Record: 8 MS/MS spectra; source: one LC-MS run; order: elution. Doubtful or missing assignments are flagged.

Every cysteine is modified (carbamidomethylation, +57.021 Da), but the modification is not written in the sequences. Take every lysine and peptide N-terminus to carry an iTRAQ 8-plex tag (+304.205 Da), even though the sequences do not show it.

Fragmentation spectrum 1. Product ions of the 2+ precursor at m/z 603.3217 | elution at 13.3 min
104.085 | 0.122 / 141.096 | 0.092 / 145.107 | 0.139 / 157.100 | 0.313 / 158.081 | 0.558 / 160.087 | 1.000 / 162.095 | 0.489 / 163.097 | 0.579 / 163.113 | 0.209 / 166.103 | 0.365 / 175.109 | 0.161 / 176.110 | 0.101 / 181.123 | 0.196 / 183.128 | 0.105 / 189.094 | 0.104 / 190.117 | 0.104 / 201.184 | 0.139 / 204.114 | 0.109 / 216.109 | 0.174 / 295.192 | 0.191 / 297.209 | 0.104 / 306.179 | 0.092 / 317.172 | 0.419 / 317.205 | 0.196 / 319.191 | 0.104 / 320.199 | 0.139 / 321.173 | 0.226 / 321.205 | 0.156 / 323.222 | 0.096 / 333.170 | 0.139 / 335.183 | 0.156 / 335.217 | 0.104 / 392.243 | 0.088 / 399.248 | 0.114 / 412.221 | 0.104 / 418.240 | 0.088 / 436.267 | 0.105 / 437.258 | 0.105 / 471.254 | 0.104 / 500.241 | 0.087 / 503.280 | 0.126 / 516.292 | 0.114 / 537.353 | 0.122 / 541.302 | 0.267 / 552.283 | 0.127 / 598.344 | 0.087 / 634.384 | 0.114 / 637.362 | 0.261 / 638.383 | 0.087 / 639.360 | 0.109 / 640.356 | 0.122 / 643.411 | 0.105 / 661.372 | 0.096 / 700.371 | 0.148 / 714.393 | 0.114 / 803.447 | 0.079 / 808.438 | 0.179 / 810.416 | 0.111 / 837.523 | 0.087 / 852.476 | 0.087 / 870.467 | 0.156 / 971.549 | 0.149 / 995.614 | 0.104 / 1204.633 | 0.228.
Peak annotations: no assignments
Assignment: no reliable match

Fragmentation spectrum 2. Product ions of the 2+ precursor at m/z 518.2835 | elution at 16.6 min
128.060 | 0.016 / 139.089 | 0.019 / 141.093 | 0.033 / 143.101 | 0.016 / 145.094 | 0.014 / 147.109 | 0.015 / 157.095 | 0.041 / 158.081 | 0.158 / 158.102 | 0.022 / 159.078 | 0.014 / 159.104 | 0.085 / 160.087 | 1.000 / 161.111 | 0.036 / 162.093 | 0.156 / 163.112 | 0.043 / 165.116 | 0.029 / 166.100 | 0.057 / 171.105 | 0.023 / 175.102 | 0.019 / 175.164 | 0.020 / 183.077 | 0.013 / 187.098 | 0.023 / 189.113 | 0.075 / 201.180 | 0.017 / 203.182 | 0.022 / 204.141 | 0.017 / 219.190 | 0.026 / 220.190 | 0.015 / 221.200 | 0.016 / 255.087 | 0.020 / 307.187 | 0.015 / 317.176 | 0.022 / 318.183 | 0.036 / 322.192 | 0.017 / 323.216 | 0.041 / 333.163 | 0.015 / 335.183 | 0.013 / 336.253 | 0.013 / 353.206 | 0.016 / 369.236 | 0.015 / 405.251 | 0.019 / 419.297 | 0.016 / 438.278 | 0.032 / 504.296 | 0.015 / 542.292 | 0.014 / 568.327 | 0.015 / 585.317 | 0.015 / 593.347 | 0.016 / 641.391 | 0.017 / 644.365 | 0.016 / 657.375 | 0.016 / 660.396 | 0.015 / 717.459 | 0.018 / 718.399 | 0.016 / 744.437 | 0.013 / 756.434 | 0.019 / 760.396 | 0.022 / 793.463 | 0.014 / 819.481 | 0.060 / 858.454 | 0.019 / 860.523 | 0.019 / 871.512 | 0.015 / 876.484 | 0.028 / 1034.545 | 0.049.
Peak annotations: no assignments
Assignment: unidentified

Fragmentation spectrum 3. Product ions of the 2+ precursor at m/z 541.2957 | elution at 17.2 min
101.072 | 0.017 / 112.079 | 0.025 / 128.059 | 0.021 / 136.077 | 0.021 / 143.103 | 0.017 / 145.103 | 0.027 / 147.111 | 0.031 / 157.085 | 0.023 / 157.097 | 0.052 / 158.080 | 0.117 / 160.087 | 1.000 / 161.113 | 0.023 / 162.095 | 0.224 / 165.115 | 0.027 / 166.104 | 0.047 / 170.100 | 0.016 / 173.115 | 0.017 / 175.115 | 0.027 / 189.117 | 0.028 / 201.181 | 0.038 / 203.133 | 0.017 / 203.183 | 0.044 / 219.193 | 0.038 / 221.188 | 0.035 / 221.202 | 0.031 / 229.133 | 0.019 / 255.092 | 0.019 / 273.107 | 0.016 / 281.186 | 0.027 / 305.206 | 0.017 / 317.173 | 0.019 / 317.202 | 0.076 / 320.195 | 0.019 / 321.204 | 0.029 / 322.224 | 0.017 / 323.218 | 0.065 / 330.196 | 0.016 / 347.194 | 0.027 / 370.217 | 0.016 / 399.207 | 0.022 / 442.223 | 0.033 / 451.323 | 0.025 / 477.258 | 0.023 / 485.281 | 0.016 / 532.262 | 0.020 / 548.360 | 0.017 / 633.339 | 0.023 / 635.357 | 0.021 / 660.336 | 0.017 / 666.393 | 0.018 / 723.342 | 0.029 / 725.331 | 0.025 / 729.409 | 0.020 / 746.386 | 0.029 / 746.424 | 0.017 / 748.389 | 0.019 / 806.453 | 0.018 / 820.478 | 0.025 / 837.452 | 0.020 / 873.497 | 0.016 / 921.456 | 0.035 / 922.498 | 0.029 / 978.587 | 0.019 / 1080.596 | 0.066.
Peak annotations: no assignments
Assignment: no confident match

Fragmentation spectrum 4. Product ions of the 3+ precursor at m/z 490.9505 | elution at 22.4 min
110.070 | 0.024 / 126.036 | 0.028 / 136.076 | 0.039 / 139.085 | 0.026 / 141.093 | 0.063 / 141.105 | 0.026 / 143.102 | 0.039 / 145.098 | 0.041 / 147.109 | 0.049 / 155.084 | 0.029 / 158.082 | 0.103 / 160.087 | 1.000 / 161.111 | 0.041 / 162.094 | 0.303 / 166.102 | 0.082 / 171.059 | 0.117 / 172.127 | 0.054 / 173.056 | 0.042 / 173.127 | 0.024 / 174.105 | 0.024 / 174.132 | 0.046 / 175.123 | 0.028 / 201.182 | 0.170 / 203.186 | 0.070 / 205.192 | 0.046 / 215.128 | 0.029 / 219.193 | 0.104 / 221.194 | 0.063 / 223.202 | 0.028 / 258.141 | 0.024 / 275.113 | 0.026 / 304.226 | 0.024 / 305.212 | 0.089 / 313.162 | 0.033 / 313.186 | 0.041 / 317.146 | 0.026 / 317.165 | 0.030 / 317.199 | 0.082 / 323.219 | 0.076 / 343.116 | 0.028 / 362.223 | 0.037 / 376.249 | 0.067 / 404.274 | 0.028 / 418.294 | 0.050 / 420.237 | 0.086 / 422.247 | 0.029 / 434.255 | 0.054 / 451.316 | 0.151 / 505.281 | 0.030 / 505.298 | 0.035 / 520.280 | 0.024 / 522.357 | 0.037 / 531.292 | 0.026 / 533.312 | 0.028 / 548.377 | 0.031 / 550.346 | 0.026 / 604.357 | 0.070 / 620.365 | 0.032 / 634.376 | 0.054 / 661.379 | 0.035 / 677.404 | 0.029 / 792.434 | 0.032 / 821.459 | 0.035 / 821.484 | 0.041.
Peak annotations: no assignments
Assignment: none found

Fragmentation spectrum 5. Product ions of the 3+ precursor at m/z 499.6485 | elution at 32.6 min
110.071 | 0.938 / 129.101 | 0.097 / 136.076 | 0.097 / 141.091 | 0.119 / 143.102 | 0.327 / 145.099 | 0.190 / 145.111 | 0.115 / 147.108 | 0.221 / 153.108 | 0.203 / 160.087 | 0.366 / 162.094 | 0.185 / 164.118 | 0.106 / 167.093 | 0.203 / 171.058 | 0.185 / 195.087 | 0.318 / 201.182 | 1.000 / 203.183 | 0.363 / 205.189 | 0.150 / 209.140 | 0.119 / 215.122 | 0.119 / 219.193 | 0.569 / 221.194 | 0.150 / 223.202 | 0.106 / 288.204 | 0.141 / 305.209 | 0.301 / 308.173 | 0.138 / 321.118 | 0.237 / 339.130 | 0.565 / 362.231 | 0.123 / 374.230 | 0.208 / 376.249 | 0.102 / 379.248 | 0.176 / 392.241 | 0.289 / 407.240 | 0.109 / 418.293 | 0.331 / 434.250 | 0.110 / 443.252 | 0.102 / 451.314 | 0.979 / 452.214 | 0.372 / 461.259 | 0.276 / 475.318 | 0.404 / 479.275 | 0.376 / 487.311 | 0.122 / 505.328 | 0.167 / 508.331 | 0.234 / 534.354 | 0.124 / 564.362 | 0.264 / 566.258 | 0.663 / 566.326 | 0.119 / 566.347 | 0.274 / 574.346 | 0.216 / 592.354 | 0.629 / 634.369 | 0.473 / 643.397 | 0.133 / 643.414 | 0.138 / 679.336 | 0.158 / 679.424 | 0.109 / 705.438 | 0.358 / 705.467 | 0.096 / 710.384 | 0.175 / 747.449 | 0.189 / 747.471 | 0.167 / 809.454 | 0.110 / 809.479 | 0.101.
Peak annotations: no assignments
Assignment: unassigned

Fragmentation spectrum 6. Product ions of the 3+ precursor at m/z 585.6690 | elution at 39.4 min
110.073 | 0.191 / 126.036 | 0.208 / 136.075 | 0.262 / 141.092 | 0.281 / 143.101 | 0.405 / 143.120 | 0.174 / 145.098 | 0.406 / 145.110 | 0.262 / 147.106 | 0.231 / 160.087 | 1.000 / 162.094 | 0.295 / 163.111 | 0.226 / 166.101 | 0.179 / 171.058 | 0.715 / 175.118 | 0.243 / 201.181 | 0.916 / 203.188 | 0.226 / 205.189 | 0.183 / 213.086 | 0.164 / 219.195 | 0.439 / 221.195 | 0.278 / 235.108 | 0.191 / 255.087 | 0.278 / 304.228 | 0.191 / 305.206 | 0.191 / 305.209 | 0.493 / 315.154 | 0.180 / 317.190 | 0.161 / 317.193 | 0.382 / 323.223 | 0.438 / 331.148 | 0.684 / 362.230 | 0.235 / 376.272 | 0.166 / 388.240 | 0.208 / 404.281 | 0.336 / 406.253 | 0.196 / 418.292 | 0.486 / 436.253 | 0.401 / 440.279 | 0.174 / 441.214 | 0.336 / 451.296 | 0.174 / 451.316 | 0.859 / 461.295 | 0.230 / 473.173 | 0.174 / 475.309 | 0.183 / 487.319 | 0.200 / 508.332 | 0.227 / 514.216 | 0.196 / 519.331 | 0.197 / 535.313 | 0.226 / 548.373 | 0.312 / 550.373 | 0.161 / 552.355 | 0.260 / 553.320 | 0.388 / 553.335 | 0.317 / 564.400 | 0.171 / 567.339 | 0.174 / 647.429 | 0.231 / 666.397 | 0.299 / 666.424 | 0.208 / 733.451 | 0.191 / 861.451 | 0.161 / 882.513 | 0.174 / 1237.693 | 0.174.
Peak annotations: no assignments
Assignment: not identified

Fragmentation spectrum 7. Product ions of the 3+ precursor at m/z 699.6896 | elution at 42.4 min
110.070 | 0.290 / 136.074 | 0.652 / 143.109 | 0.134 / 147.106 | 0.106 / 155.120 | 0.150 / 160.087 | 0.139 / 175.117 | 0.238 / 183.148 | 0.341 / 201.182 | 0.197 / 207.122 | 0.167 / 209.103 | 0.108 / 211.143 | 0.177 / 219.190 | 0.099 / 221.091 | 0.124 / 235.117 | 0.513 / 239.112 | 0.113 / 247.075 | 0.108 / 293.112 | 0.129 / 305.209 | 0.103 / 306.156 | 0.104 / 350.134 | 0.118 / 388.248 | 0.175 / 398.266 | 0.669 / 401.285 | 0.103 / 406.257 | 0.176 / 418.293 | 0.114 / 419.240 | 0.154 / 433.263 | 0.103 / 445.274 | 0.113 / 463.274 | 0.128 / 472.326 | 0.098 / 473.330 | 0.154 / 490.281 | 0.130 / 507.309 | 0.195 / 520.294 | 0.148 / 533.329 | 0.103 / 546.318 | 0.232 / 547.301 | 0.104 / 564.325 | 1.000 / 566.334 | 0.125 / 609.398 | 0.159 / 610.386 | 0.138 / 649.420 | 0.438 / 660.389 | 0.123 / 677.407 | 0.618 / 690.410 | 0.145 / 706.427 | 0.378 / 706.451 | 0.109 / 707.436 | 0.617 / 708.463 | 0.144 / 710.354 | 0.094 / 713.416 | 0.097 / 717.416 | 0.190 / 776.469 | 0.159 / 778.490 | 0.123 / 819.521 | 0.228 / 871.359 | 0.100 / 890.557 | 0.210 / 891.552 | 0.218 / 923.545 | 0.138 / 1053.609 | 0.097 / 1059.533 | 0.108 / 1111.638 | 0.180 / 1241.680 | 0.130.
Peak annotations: no assignments
Assignment: no reliable match

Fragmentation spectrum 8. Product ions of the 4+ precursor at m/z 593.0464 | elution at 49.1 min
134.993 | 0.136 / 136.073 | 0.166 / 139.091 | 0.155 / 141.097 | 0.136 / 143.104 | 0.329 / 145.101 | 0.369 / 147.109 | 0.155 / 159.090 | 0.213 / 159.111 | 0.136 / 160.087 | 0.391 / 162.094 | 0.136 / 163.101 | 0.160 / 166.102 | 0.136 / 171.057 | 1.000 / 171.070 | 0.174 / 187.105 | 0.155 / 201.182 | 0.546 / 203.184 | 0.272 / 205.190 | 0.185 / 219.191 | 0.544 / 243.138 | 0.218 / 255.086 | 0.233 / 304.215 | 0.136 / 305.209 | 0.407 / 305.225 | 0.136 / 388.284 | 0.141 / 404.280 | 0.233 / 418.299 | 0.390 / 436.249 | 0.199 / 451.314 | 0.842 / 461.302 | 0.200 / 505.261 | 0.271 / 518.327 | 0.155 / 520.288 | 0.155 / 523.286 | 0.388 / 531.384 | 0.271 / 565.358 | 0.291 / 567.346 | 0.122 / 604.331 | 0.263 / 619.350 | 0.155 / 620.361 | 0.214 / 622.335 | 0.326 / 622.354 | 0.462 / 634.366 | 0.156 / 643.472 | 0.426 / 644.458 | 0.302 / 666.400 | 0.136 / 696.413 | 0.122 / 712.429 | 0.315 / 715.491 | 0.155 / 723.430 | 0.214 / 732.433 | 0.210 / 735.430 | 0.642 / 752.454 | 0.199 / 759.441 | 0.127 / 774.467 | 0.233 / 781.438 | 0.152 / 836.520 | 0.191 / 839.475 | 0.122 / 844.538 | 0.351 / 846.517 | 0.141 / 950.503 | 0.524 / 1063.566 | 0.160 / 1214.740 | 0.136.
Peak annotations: no assignments
Assignment: none found

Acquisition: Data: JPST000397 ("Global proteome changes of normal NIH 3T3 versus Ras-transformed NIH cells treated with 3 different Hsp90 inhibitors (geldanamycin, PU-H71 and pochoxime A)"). Sample origin: Mus musculus. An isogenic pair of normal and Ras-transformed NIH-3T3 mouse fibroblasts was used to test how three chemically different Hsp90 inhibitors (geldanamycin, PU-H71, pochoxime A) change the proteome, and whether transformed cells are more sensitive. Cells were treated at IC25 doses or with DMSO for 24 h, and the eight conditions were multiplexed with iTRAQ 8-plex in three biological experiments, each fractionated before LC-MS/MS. Cell pellets after 24 h inhibitor or DMSO treatment; tryptic digestion, iTRAQ 8-plex labelling, peptide fractionation, LC-MS/MS on TripleTOF 5600, quantification with ProteinPilot. Conditions of this sample: material: cultured fibroblast cells; time: 24 h treatment; medium: DMEM with 10% fetal bovine serum; mixed in run: normal NIH-3T3 and Ras-transformed NIH-3T3 cells treated with vehicle (DMSO), geldanamycin, PU-H71 or pochoxime A. Enzyme used for proteolysis: trypsin. The instrument was TripleTOF 5600.